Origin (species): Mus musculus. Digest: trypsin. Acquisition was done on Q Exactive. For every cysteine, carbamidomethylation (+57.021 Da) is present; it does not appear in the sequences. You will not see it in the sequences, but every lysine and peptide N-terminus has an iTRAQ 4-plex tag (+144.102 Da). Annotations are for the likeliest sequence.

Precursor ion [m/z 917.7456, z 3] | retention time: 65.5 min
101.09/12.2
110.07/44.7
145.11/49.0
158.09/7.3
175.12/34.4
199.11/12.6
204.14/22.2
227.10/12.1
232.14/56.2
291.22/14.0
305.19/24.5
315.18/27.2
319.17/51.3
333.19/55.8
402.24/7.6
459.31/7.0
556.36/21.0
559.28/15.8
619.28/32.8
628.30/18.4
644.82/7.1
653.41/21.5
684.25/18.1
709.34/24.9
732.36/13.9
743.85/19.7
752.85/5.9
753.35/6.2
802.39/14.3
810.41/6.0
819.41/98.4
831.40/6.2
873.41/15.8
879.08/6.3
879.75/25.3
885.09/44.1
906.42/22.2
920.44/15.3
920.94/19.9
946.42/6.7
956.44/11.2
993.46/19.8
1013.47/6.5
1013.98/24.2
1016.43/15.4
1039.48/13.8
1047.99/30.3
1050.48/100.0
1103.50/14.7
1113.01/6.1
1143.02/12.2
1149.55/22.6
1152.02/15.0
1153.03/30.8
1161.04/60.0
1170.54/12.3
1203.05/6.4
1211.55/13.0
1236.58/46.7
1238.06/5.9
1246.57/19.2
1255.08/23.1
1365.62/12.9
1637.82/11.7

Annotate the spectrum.
175.12 y1 | 319.17 y3 | 619.28 y6 | 732.36 y7 | 906.42 y9 | 993.46 y10 | 1050.48 y11 | 1149.55 y12 | 1236.58 y13 | 1365.62 y14 | 1637.82 y15 | 819.41 y15²⁺ | 920.44 y17²⁺ | 1013.47 y19²⁺ | 232.14 b1 | 333.19 b2 | 559.28 b4 | 158.09 y1-NH3 | 810.41 y15-H2O²⁺ | 1047.99 y20-H3PO4²⁺ | 1161.04 y22-H3PO4²⁺ | 1211.55 y23-H3PO4²⁺ | 315.18 b2-H2O | 628.30 b5-H3PO4 | 1016.43 b9-H3PO4 | 644.82 b10-H3PO4²⁺ | 709.34 b11-H3PO4²⁺ | 752.85 b12-H3PO4²⁺ | 802.39 b13-H3PO4²⁺ | 204.14 a1 | 305.19 a2 | 402.24 a3 | 885.09 parent-H3PO4³⁺ | 199.11 int. TP | 227.10 int. PE | 145.11 intact tag | 753.35 b12-H3PO4²⁺ 13C | 920.94 y17²⁺ 13C

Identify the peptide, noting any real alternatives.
{"STPES(+79.97)GESDKESVGSSSLGNEGSR": "99%"}